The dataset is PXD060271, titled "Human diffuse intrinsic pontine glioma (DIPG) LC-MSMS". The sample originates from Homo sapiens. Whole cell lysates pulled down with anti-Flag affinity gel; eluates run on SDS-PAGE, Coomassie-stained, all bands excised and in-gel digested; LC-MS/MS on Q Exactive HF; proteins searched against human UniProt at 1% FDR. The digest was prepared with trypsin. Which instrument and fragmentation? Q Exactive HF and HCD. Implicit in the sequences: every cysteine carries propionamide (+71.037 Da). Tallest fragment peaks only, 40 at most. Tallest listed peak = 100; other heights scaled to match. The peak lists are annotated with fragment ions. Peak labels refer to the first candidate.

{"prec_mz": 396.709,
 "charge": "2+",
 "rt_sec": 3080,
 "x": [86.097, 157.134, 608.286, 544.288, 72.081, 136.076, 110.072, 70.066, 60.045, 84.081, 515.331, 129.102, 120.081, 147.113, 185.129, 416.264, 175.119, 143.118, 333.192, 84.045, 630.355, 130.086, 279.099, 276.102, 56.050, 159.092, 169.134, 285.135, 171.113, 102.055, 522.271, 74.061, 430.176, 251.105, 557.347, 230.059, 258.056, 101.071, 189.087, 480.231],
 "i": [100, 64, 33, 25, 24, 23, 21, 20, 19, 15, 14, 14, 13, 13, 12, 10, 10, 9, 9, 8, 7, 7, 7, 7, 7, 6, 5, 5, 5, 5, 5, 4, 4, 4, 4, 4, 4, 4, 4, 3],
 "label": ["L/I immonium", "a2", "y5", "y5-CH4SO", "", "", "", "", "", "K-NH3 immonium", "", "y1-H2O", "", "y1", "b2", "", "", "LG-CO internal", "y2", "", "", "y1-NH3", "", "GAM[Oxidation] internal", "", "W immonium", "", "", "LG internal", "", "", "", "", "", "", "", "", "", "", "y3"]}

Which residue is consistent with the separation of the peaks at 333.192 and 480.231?
The gap comes to 147.039. The residue that fits is methionine (M) with oxidation, residue mass 147.035.

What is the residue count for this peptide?
7 residues long.

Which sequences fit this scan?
{"ALGAM[Oxidation]WK": 0.98}

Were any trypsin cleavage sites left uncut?
There are none.

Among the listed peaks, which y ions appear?
y1, y2, y3 and y5.

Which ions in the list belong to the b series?
b2.

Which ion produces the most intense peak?
That peak, m/z 86.097, is L/I immonium: the immonium ion of leucine or isoleucine.